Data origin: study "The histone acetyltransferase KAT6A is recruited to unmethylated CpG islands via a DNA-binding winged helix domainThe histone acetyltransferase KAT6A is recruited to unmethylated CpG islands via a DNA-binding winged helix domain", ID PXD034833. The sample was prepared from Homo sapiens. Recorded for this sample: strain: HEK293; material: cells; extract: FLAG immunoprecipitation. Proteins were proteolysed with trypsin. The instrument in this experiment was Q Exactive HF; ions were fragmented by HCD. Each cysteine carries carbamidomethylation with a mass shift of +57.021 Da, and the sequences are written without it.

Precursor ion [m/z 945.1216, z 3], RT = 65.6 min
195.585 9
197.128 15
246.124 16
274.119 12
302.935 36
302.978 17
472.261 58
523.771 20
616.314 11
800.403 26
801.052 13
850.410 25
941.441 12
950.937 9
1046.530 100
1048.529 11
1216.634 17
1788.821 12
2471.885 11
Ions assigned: PV internal (197.13), a2 (246.12), b2 (274.12), y4 (472.26), y10++ (523.77), y6 (616.31), y8 (850.41), y10 (1046.53), y12 (1216.63)
Candidate: SWSEESLKPSDNEQGLPVFSGSPPMK
Conf.: weak, 60%
Could also be: something unlisted, weak, 40%
Observed mass: 2832.343 Da